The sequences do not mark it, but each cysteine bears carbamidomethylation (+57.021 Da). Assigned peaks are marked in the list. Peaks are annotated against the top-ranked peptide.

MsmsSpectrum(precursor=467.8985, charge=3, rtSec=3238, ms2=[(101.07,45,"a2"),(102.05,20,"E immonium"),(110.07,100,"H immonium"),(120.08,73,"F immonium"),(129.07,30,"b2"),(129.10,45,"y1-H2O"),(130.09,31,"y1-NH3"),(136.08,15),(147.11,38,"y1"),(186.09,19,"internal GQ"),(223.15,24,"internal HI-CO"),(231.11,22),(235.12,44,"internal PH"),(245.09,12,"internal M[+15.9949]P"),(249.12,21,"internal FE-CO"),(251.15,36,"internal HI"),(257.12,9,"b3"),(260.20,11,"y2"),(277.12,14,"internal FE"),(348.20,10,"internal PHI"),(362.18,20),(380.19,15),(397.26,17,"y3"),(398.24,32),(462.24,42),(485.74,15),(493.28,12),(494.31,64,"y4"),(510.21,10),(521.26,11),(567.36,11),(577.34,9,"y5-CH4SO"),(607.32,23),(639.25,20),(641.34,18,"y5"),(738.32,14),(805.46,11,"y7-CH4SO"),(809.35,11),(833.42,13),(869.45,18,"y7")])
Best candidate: AGQFEEVM[+15.9949]PHIK
Assignment confidence: 0.99
Modified residues: oxidation on M8 | Monoisotopic mass: 1400.6758 Da | Bond coverage: 8 of 11 | Measured neutral mass: 1400.674 Da

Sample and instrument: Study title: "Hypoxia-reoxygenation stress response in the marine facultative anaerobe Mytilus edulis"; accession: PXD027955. The sample under study is from Mytilus edulis. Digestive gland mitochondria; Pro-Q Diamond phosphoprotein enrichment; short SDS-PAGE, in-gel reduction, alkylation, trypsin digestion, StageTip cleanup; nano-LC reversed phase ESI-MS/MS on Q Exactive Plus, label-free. Digested with trypsin.